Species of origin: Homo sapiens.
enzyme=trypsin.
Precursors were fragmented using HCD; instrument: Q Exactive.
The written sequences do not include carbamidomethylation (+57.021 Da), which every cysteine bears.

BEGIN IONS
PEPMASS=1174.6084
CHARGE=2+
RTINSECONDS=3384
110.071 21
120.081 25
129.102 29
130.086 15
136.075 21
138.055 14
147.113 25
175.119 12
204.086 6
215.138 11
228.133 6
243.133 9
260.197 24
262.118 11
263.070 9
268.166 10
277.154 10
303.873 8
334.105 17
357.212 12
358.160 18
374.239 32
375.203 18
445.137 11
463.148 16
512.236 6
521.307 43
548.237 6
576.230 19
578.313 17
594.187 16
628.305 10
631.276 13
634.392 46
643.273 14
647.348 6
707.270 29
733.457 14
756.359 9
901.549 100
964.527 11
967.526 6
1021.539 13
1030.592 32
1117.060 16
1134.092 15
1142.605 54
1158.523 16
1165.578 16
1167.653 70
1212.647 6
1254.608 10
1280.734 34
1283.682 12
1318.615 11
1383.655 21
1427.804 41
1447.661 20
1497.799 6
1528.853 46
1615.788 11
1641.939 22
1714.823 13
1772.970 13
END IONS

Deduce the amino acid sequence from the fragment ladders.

Since the precursor at m/z 1174.6084 has charge 2+, its neutral mass is 2347.202 Da.

From the C-terminus, the y series, with water plus one proton (19.018) as its origin:
y1 147.113: +128.095 = K
y2 260.197: +113.084 = L/I
y3 374.239: +114.042 = N
y4 521.307: +147.068 = F
y5 634.392: +113.085 = L/I
y6 733.457: +99.065 = V
y8 901.549: +168.092 = a gap, perhaps A + P
y9 1030.592: +129.043 = E
y10 1167.653: +137.061 = H
y11 1280.734: +113.081 = L/I
y12 1427.804: +147.070 = F
y13 1528.853: +101.049 = T
y14 1641.939: +113.086 = L/I
y15 1772.970: +131.031 = M
From the final y ion to the whole peptide (MH+): 575.24 = a gap, left open

b ladder from the N-terminus, baseline proton = 1.007:
b2 243.133: +242.126 = a gap, perhaps E + L/I, or K + N
b3 358.160: +115.027 = D
b5 576.230: +218.070 = a gap, perhaps A + M(+15.99), or M + S
b6 707.270: +131.040 = M
b? 1318.615: +611.345 = a gap, left open
b? 1447.661: +129.046 = E
b? 1714.823: +267.162 = a gap, left open

That gives <gap 242.126>D<gap 218.070>MLTFLHE<gap 168.092>VLFNLK; these steps do not settle the rest. Leu and Ile weigh the same, so both are written L.

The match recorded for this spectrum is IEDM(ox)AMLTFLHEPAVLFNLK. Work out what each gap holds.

242.126 Da is IE, whose residues add up to 242.127.
218.070 Da is M(ox)A, whose residues add up to 218.073.
168.092 Da is PA, whose residues add up to 168.090.
Calculated mass 2347.196 Da; observed 2347.202 Da.

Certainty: 99%
Marked peaks:
| m/z | ion |
|---|---|
| 110.071 | imm. H |
| 120.081 | imm. F |
| 129.102 | y1-H2O |
| 130.086 | y1-NH3 |
| 147.113 | y1 |
| 215.138 | a2 |
| 228.133 | internal NL |
| 243.133 | b2 |
| 260.197 | y2 |
| 262.118 | internal FN |
| 263.070 | internal DM(ox) |
| 268.166 | internal PAV |
| 334.105 | internal DM(ox)A |
| 357.212 | y3-NH3 |
| 358.160 | b3 |
| 374.239 | y3 |
| 375.203 | internal LFN |
| 463.148 | internal EDM(ox)A |
| 512.236 | b5-CH4SO |
| 521.307 | y4 |
| 548.237 | a5 |
| 576.230 | b5 |
| 634.392 | y5 |
| 643.273 | b6-CH4SO |
| 707.270 | b6 |
| 733.457 | y6 |
| 756.359 | b7-CH4SO |
| 901.549 | y8 |
| 1030.592 | y9 |
| 1142.605 | p-CH4SO++ |
| 1167.653 | y10 |
| 1280.734 | y11 |
| 1318.615 | b11 |
| 1383.655 | b12-CH4SO |
| 1427.804 | y12 |
| 1447.661 | b12 |
| 1528.853 | y13 |
| 1641.939 | y14 |
| 1714.823 | b15 |
| 1772.970 | y15 |